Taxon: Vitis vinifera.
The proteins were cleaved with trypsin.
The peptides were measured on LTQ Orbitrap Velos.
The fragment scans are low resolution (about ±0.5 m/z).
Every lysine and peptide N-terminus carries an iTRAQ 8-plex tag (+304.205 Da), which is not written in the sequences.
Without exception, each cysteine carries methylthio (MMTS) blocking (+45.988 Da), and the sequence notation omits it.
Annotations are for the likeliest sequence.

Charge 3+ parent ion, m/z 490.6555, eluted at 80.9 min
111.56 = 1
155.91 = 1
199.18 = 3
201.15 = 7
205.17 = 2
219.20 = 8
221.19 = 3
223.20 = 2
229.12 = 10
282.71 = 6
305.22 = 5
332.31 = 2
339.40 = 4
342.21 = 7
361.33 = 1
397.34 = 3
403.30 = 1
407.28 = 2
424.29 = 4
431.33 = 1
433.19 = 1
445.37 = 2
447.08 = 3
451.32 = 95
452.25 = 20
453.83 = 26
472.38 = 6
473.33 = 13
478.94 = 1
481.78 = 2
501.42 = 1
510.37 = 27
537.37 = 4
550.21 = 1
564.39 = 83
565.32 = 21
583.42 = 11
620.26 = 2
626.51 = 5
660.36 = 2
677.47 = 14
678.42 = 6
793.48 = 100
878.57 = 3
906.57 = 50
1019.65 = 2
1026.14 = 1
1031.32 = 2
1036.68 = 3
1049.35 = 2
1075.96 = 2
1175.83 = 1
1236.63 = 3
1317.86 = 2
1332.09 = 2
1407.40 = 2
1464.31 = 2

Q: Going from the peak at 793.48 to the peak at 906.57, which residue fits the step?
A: Difference 113.09, in line with leucine or isoleucine (L/I) (residue mass 113.08).

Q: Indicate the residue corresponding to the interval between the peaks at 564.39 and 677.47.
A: The step is 113.08; leucine or isoleucine (L/I) has residue mass 113.08 and matches it.

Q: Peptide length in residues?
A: Peptide length = 7 residues.

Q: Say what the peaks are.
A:
451.32	y1
564.39	y2
282.71	y2^2
677.47	y3
339.40	y3^2
793.48	b4
906.57	b5
1019.65	b6
424.29	a1
537.37	a2
878.57	a5

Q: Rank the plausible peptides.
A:
#1 FILDLLK | 99%

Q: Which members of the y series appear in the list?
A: y1, y2 and y3.